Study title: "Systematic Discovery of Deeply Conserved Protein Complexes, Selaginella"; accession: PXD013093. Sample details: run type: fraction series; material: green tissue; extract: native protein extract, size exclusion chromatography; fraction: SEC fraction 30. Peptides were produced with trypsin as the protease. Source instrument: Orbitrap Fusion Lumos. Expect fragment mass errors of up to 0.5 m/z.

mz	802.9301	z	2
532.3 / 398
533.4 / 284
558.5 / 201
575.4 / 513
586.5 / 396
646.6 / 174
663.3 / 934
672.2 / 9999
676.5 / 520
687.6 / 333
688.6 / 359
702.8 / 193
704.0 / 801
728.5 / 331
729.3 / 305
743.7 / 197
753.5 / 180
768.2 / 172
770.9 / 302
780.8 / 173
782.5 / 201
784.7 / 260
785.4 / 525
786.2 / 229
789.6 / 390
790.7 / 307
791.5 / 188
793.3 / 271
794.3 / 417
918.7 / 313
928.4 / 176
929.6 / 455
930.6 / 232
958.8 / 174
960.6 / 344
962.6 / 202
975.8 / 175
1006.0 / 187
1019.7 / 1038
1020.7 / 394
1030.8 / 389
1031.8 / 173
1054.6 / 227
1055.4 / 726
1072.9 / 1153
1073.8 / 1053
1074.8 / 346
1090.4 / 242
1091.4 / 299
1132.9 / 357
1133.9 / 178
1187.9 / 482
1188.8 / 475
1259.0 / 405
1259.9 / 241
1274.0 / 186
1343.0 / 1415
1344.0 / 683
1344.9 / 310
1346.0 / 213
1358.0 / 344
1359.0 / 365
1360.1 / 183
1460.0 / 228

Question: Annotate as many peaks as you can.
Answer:
y5	575.4
b5	586.5
y12-H2O++	663.3
y12++	672.2
y6	676.5
b6	687.6
y7	789.6
y8	918.7
b8	929.6
b8 isotope	930.6
y9	1019.7
y9 isotope	1020.7
b9	1030.8
b9 isotope	1031.8
y10	1132.9
y10 isotope	1133.9
y12	1343.0
y12 isotope	1344.0
b12	1344.9
b12 isotope	1346.0

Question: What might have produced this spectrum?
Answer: {"YVPLLTELTDQANK": "firm, 99%"}

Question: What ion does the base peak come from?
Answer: m/z 672.2 is labelled y12++, which refers to the last 12 residues (PLLTELTDQANK), charge 2+.

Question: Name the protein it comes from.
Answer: Uncharacterized protein (SELMODRAFT_428388, D8T2M9), residues 96 to 109.